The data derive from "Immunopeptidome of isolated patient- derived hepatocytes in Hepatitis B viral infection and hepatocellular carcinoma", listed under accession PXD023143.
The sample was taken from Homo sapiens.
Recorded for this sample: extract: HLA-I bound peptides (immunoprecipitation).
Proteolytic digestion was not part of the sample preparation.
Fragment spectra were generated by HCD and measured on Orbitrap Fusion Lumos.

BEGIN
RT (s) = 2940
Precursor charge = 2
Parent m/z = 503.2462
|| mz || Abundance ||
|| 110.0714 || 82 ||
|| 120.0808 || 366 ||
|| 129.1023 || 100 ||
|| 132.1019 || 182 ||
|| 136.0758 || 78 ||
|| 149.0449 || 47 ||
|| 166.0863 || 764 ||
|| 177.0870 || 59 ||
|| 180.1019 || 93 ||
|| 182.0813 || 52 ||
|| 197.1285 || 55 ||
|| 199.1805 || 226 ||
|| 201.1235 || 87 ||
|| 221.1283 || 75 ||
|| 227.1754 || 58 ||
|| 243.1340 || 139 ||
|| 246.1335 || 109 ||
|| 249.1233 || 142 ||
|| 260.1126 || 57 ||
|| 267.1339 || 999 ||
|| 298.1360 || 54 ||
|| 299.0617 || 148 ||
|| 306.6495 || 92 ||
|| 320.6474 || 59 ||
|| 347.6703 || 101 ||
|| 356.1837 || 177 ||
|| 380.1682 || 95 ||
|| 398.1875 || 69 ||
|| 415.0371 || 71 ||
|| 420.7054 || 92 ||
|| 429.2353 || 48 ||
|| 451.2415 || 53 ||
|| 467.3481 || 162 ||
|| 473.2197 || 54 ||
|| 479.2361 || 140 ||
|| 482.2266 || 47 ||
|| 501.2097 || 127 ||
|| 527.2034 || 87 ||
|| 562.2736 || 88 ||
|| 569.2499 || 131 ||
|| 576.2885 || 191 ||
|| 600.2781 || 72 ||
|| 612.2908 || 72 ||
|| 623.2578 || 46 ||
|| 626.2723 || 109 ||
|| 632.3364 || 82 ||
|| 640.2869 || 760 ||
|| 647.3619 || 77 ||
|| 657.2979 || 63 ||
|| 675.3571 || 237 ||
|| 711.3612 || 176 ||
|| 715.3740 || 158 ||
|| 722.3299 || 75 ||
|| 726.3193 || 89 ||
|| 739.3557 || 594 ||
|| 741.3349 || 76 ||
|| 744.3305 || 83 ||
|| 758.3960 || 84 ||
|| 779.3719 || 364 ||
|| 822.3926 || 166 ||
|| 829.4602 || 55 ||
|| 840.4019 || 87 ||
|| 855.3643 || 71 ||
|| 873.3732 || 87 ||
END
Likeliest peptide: IM(+15.99)HGNAVTF, probability 0.99
Explained intensity: 56% | Cleavages seen: 5 of 8 | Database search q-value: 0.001 | Source protein: Reelin (RELN, P78509) | Species: Homo sapiens | Order not fixed by the main ion series: I1-H3, G4-N5
Peak assignments:
110.0714 → H immonium
120.0808 → F immonium
166.0863 → y1
197.1285 → b2-CH4SO
201.1235 → int VT
249.1233 → y2-H2O
267.1339 → y2
320.6474 → b6++
380.1682 → int HGNA
398.1875 → b3
420.7054 → b8++
569.2499 → b5
576.2885 → b6-CH4SO
612.2908 → a6
623.2578 → b6-NH3
640.2869 → b6
675.3571 → b7-CH4SO
711.3612 → a7
722.3299 → b7-NH3
739.3557 → b7
822.3926 → b8-H2O
840.4019 → b8